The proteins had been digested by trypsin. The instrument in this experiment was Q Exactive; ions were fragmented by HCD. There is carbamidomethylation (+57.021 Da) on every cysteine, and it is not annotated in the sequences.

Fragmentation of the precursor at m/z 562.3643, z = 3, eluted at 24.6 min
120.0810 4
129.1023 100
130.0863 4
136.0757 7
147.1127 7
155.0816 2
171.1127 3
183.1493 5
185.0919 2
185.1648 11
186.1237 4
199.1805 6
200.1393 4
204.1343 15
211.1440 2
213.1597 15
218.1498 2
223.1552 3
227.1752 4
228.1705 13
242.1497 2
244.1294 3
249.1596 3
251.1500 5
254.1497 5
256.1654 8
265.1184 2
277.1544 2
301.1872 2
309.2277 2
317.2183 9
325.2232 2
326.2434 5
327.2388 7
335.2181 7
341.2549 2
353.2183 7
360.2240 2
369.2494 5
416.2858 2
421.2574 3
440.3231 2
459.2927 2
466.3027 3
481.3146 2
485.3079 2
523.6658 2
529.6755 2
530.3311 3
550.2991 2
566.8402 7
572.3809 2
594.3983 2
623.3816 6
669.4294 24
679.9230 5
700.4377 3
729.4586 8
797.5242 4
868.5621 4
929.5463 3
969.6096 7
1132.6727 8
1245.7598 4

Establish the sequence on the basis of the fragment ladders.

Precursor m/z 562.3643, charge 3+, neutral mass 1684.071 Da.

Start at 19.018 (water plus a proton) and follow the y series from the C-terminus:
y1 147.1127: +128.0949 = K
y2 204.1343: +57.0216 = G
y3 317.2183: +113.0840 = L/I
y4 416.2858: +99.0675 = V
y(n) 572.3809: +156.0951 = a gap (could be R, or G + V, in either order)
y(n) 669.4294: +97.0485 = P
y(n) 797.5242: +128.0948 = K
y(n) 868.5621: +71.0379 = A
y(n) 969.6096: +101.0475 = T
y(n) 1132.6727: +163.0631 = Y
y(n) 1245.7598: +113.0871 = L/I
Mass difference, last y ion to MH+: 439.32 = an unread stretch

The b ladder begins at 1.007 (a proton) and is read from the N-terminus:
b2 228.1705: +227.1632 = a gap (could be K + V, in either order)
b3 327.2388: +99.0683 = V
b4 440.3231: +113.0843 = L/I

Result: <227.1632>VLLYTAKP<156.0951>VLGK, incomplete where a mass is shown. Each L may be isoleucine.

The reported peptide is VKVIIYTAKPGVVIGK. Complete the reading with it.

The gap of 227.1632 is VK, calculated 227.163.
The gap of 156.0951 is GV, calculated 156.090.
Its calculated mass is 1684.065 Da, and the precursor gives 1684.071.

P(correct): 99%
Matched peaks:
y1-18 129.1023
y1-17 130.0863
imm(Y) 136.0757
y1 147.1127
y2-18 186.1237
y2 204.1343
b2-17 211.1440
b2 228.1705
internal-PGV 254.1497
internal-GVV 256.1654
internal-TAK 301.1872
b3-18 309.2277
y3 317.2183
internal-VII 326.2434
b3 327.2388
y7(2+) 335.2181
internal-KVI 341.2549
internal-PGVV 353.2183
internal-GVVI 369.2494
y4 416.2858
b4 440.3231
internal-PGVVI 466.3027
y10(2+) 485.3079
y11(2+) 566.8402
y6 572.3809
y12(2+) 623.3816
y7 669.4294
y13(2+) 679.9230
y14(2+) 729.4586
y8 797.5242
y9 868.5621
y10 969.6096
y11 1132.6727
y12 1245.7598
Likely co-fragmented peptide: HLAVEETTTGLAVAAAK/3 at m/z 561.31, with y2 218.1498, b2 251.1500, y4 360.2240, b4 421.2574, y5 459.2927, y6 530.3311, b5 550.2991, y8 700.4377